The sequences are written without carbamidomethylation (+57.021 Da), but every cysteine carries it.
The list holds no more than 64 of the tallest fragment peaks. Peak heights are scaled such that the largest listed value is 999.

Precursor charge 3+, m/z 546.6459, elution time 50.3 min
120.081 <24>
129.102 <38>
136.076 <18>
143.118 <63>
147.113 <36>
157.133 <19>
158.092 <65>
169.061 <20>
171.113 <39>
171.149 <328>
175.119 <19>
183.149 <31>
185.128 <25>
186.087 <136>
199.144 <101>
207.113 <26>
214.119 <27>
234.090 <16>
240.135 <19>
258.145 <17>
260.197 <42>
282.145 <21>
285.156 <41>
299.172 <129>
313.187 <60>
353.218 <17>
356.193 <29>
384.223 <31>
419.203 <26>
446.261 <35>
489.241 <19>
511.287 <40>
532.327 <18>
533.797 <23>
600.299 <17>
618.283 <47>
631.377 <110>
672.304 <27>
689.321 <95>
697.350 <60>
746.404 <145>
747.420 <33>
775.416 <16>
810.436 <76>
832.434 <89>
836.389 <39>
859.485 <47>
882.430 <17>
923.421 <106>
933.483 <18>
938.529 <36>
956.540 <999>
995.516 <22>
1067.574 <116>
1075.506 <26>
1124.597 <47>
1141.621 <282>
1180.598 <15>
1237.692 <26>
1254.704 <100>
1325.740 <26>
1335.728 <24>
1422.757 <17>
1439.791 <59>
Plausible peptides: {"VVNALGQPIDGKGEIK": "high, 99%"}
Modified residues: none
Formula: C72H124N20O23
Calculated monoisotopic mass: 1636.9148 Da
Error: +0.6 ppm
Precursor neutral mass: 1636.916 Da
Order not fixed by the main ion series: G6-Q7, G11-K12, G13-E14
Peak identities:
ion	m/z
y1-H2O	129.102
LG-CO internal	143.118
y1	147.113
AL-CO internal	157.133
NA-CO internal	158.092
LG internal	171.113
a2	171.149
AL internal	185.128
NA internal	186.087
b2	199.144
VN internal	214.119
y2	260.197
VNA internal	285.156
NAL internal	299.172
b3	313.187
NALG internal	356.193
b4	384.223
y4	446.261
PIDGK internal	511.287
y10-H2O(2+)	533.797
y6	631.377
y7	746.404
y8	859.485
y9-H2O	938.529
y9	956.540
y10-NH3	1067.574
y11-NH3	1124.597
y11	1141.621
y12	1254.704
y13	1325.740
y14-NH3	1422.757
y14	1439.791

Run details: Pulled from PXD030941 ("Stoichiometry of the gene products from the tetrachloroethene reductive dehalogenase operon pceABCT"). Digested with trypsin. MS instrument: Orbitrap Exploris 480.